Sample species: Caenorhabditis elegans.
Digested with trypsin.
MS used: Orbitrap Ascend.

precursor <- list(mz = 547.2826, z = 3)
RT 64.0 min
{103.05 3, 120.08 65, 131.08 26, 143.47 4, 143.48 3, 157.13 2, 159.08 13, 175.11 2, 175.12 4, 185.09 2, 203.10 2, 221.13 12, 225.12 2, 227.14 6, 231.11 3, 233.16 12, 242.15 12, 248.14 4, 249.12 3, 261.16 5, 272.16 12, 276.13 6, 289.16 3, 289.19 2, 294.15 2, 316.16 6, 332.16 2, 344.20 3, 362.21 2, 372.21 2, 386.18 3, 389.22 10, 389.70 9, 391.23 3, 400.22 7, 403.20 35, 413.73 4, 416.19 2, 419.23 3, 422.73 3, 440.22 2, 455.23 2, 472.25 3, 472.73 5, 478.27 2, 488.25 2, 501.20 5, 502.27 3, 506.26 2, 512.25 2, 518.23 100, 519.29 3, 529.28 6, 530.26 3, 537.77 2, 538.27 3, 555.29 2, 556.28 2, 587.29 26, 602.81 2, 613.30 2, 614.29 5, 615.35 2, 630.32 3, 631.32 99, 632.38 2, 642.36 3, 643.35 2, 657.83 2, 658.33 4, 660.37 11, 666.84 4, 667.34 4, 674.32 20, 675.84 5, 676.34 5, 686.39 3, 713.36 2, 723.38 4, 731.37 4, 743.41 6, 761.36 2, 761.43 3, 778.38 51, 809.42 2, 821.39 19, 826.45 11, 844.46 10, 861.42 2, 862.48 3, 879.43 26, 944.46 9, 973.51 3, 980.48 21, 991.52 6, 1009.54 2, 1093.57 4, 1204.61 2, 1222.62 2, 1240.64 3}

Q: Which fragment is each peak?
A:
120.08 → immonium F
131.08 → a(2)
159.08 → b(2)
175.11 → internal TT-CO
175.12 → y(1)
185.09 → internal TT-H2O
203.10 → internal TT
221.13 → internal TF-CO
231.11 → internal TF-H2O
233.16 → internal FL-CO
242.15 → internal IQ
248.14 → internal QF-CO
249.12 → internal TF
261.16 → internal FL
272.16 → b(3)
276.13 → internal QF
289.16 → y(2)
316.16 → y(5)²⁺
344.20 → internal FLT-H2O
362.21 → internal FLT
386.18 → y(3)-NH3
389.22 → internal IQF
389.70 → y(6)²⁺
400.22 → b(4)
403.20 → y(3)
440.22 → y(7)²⁺
501.20 → y(4)-NH3
518.23 → y(4)
529.28 → b(5)-H2O
530.26 → b(5)-NH3
613.30 → y(5)-H2O
614.29 → y(5)-NH3
631.32 → y(5)
632.38 → a(6)
642.36 → b(6)-H2O
643.35 → b(6)-NH3
660.37 → b(6)
675.84 → y(11)-H2O²⁺
676.34 → y(11)-H2O²⁺+i
743.41 → b(7)-H2O
761.36 → y(6)-NH3
778.38 → y(6)
844.46 → b(8)-H2O
861.42 → y(7)-H2O
862.48 → b(8)
879.43 → y(7)
980.48 → y(8)
991.52 → b(9)-H2O
1009.54 → b(9)
1093.57 → y(9)
1222.62 → y(10)-H2O
1240.64 → y(10)

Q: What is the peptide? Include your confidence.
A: SAIQFLTTFLDNNR, fairly confident, 90%

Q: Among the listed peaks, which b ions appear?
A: b2, b3, b4, b6, b8 and b9.

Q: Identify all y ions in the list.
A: y1, y2, y3, y4, y5, y6, y7, y8, y9 and y10.

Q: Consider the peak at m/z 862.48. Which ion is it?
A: m/z 862.48 is labelled b(8), which refers to the first 8 residues (SAIQFLTT), charge 1+.

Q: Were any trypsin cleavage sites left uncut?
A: None present.